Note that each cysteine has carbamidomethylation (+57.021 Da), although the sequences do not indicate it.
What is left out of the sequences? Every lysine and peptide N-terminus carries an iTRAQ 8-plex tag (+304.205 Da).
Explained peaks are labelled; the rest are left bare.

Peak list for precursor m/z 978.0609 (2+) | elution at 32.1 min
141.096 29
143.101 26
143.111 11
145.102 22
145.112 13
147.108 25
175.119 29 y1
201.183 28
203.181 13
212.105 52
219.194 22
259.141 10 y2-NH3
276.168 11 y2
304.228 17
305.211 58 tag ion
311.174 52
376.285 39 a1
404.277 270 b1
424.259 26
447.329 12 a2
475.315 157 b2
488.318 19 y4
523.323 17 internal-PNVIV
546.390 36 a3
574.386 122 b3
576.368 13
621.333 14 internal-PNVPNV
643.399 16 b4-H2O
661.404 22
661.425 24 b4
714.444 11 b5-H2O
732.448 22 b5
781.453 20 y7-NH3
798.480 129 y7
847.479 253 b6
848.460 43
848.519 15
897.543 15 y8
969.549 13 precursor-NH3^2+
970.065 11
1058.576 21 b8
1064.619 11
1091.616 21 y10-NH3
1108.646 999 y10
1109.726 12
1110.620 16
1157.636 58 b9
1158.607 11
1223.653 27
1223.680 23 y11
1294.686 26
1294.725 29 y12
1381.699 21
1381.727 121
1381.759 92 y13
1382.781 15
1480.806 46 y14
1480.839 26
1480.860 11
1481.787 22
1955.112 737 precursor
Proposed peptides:
1) VAVSADPNVPNVIVTR, probability 99%
Chemical formula: C79[13C]7H147N24[15N]O26; Precursor error: -4.2 ppm; Intensity explained: 81%; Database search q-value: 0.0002; From protein: Rho GDP-dissociation inhibitor 1 (Arhgdia, Q99PT1); Residues: 59-74; Order taken from the database: P7-N8, P10-V12, I13-V14

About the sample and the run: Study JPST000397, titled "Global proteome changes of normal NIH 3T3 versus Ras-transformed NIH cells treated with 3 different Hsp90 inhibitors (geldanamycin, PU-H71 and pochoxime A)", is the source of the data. The analysed material came from Mus musculus. Conditions of this sample: material: cultured fibroblast cells; time: 24 h treatment; medium: DMEM with 10% fetal bovine serum; mixed in run: normal NIH-3T3 and Ras-transformed NIH-3T3 cells treated with vehicle (DMSO), geldanamycin, PU-H71 or pochoxime A. Digestion: trypsin. Acquired on TripleTOF 5600.